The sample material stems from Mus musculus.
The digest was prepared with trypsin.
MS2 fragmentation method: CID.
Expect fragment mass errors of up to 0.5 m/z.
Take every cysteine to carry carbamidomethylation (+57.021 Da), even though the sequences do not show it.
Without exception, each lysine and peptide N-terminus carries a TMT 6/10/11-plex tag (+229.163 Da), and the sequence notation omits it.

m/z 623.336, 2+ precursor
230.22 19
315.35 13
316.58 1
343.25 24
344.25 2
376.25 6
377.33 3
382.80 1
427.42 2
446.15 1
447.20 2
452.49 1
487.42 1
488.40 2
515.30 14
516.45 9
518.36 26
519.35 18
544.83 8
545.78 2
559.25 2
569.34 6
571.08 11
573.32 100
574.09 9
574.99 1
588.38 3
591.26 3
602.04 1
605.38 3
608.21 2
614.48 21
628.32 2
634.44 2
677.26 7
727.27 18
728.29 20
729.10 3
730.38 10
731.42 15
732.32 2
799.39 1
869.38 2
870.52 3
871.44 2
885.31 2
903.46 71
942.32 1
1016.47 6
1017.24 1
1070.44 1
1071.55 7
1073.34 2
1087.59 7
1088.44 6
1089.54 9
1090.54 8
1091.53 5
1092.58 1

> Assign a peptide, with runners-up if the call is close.
IPEGSSAAER (prob. 98%)

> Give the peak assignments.
y7: 677.26
y9: 903.46
b1: 343.25
b3: 569.34
b7: 871.44
b9: 1071.55
y5-H2O: 515.30
a1: 315.35
prec-H2O++: 614.48

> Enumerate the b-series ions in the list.
b1, b3, b7 and b9.

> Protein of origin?
2-oxoglutarate and iron-dependent oxygenase domain-containing protein 3 (Ogfod3, Q9D136), residues 11 to 20.